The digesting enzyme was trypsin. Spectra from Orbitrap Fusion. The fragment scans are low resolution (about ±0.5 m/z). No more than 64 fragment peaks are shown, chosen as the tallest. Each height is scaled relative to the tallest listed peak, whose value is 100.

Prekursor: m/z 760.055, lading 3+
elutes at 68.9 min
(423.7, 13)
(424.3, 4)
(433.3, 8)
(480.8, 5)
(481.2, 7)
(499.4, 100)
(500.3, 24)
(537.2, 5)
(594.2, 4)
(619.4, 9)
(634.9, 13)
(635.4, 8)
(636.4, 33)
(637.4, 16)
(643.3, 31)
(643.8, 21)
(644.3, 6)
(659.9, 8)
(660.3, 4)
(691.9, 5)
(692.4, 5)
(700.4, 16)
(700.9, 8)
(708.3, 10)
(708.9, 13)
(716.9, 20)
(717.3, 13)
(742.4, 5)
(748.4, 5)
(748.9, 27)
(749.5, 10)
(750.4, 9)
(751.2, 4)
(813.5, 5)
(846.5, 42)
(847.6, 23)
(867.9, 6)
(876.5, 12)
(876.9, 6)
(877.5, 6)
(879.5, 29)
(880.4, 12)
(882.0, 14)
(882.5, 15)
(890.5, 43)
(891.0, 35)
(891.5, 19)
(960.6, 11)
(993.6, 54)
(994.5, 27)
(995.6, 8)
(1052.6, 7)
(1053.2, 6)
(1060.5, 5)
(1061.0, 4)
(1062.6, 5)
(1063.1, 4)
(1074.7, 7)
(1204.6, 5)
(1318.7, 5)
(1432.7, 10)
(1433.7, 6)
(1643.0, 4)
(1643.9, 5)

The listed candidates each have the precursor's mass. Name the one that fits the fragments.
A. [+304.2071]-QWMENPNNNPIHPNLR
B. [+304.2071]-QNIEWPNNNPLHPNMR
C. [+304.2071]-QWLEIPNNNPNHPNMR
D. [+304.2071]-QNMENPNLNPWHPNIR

[+304.2071]-QWMENPNNNPIHPNLR (A). b and y ion matches: 22 for A, 3 for B, 4 for C and 7 for D.

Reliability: 0.99
Ions assigned: {"423.7": "y7²⁺ or y11-NH3³⁺", "433.3": "b1", "480.8": "y8²⁺", "499.4": "y4", "500.3": "y4 13C", "619.4": "b2", "636.4": "y5", "637.4": "y5 13C", "643.3": "y11²⁺", "659.9": "b8²⁺", "700.4": "y12²⁺", "716.9": "b9²⁺", "749.5": "y6", "846.5": "y7", "847.6": "y7 13C", "879.5": "b4", "880.4": "b4 13C", "890.5": "b12²⁺", "960.6": "y8", "993.6": "b5", "994.5": "b5 13C", "1052.6": "b15²⁺", "1062.6": "a6", "1074.7": "y9", "1204.6": "b7", "1318.7": "b8", "1432.7": "b9", "1433.7": "b9 13C"}